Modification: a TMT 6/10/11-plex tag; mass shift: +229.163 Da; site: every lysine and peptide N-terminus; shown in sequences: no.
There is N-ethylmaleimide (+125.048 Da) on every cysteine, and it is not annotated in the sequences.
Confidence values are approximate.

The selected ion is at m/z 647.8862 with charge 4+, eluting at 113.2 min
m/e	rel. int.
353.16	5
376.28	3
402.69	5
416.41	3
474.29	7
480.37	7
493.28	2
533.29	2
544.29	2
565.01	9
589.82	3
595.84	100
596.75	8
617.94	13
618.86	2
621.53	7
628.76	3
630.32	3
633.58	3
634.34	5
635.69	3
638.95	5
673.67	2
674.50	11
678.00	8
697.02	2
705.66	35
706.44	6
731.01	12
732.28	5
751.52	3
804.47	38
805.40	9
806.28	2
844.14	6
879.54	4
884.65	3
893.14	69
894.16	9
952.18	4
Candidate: FGTVAVPNILLFQGAKPMAR (very high)
PTMs: only the fixed ones
Mass error: +3.0 ppm
Bonds covered: 9 of 19
From protein: Thioredoxin domain-containing protein 15 (Txndc15, Q6P6J9)
Protein's organism: Mus musculus
Neutral mass: 2587.516 Da
Order taken from the database: F1-V4, P7-I9, Q13-A15, P17-R20
Marked peaks: 474.29 = y4+; 565.01 = b9++; 595.84 = y14+++; 617.94 = y9++; 621.53 = b10++; 634.34 = b4+; 674.50 = y10++; 678.00 = b11++; 705.66 = b5+; 731.01 = y11++; 751.52 = b12++; 804.47 = b6+; 805.40 = b6+ 13C; 879.54 = b15++; 893.14 = y14++

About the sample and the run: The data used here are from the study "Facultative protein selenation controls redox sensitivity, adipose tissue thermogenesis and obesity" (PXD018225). Taxon: Mus musculus. Digestion protease: trypsin. Precursors were fragmented using CID; instrument: LTQ Orbitrap Velos. Low-resolution MS/MS; allow 0.5 m/z on fragment masses.